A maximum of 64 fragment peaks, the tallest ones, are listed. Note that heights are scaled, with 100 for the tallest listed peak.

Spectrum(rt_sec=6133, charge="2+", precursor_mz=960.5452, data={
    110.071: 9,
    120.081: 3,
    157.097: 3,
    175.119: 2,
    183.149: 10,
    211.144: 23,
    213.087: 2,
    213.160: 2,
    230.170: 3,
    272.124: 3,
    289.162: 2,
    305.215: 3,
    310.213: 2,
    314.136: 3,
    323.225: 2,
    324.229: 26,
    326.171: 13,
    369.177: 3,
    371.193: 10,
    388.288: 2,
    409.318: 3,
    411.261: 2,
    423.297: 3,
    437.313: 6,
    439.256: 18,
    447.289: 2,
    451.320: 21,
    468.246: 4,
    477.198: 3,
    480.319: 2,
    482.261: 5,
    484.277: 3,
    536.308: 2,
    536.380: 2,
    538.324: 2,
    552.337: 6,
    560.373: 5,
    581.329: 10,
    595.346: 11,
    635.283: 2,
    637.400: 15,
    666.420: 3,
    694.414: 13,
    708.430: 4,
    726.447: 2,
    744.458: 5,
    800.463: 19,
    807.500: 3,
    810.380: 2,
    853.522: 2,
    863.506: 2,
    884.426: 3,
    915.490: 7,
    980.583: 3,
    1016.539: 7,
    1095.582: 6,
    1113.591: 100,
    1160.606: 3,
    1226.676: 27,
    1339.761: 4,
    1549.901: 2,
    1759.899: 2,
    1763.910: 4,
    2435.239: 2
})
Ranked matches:
* VGVDPLIIPTDYWK(tmtpro)	0.99
Monoisotopic mass: 1919.0729 Da; Precursor mass error: +1.5 ppm; Cleavages seen: 11 of 13; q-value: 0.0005; Neutral mass: 1919.076 Da
Fragment ions:
  451.320 y1
  637.400 y2
  800.463 y3
  915.490 y4
  1016.539 y5
  1113.591 y6
  1226.676 y7
  1339.761 y8
  1549.901 y10
  157.097 b2
  371.193 b4
  468.246 b5
  581.329 b6
  694.414 b7
  807.500 b8
  1095.582 y6-H2O
  666.420 a7
  183.149 int(PL-CO)
  211.144 int(PL)
  213.087 int(DP)
  272.124 int(GVD)
  314.136 int(PTD)
  324.229 int(PLI)
  326.171 int(DPL)
  369.177 int(GVDP)
  437.313 int(PLII)
  439.256 int(DPLI)
  477.198 int(PTDY)
  305.215 whole tag

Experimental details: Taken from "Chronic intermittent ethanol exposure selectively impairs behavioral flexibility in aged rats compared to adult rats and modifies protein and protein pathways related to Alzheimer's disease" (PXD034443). Origin (species): Rattus norvegicus. Protein digestion was performed with trypsin. The instrument in this experiment was Q Exactive HF.